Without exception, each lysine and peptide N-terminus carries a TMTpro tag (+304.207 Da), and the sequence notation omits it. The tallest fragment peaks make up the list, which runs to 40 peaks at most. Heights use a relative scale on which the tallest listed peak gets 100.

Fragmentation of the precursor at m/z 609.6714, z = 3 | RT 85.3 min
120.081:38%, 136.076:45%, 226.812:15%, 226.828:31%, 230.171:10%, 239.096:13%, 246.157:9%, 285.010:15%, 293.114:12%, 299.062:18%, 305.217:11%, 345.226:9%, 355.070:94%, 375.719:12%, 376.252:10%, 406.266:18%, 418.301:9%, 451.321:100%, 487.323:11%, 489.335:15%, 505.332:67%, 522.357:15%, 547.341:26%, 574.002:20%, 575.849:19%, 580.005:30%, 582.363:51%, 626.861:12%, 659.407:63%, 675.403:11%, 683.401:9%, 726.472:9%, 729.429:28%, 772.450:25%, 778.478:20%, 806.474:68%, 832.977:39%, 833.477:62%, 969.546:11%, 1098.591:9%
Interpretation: SIPGFYEFMK
Match confidence: 0.45
Not ruled out: TVPGFYEFMK, 0.45
The fragments do not clearly separate these candidates.
Precursor neutral mass: 1825.992 Da
Matched peaks, taking the likeliest candidate: 120.081 imm F | 136.076 imm Y | 293.114 int. YE | 305.217 cleaved tag | 451.321 y1 | 487.323 b2-H2O | 505.332 b2 | 582.363 y2 | 659.407 b4 | 729.429 y3 | 778.478 a5 | 806.474 b5 | 969.546 b6 | 1098.591 b7

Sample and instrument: The proteins had been digested by trypsin. Spectrometer: Orbitrap Fusion Lumos.